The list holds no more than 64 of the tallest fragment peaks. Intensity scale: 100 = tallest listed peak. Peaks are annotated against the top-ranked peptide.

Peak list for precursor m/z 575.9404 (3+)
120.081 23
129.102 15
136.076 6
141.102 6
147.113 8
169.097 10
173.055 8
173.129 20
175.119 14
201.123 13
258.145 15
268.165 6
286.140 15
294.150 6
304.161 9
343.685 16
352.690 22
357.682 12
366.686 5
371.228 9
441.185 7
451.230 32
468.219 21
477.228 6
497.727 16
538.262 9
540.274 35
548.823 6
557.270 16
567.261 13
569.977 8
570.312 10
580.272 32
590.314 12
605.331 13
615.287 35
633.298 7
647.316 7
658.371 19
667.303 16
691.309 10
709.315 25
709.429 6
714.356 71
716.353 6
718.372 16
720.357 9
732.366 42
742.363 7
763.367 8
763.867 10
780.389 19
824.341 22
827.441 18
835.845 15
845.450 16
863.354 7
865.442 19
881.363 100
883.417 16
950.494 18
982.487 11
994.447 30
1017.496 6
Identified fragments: y1 at 175.119 | y2 at 304.161 | y3 at 451.230 | y4 at 580.272 | y5 at 709.315 | y6 at 824.341 | y7 at 881.363 | y7²⁺ at 441.185 | y8 at 994.447 | y8²⁺ at 497.727 | y12²⁺ at 763.367 | b5 at 633.298 | b6 at 732.366 | b6²⁺ at 366.686 | b7 at 845.450 | b9 at 1017.496 | y5-H2O at 691.309 | y7-H2O at 863.354 | y9-H2O²⁺ at 538.262 | b4-H2O at 468.219 | b5-H2O at 615.287 | b6-H2O at 714.356 | b6-H2O²⁺ at 357.682 | b7-H2O at 827.441 | GD internal at 173.055 | IGD internal at 286.140 | imm F at 120.081 | y12²⁺+i at 763.867
Best candidate: EAERFVIGDEEFER, 0.99
Modified residues: none | Elemental formula: C75H112N20O27 | Calculated monoisotopic mass: 1724.8006 Da | Error: -0.7 ppm | Backbone bonds with an ion: 10 of 13 | Observed mass: 1724.799 Da | Stretches of unproven order: E1-A2, E3-F5

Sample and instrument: The peptide ions were fragmented by HCD. Sample: chemically synthesised peptides.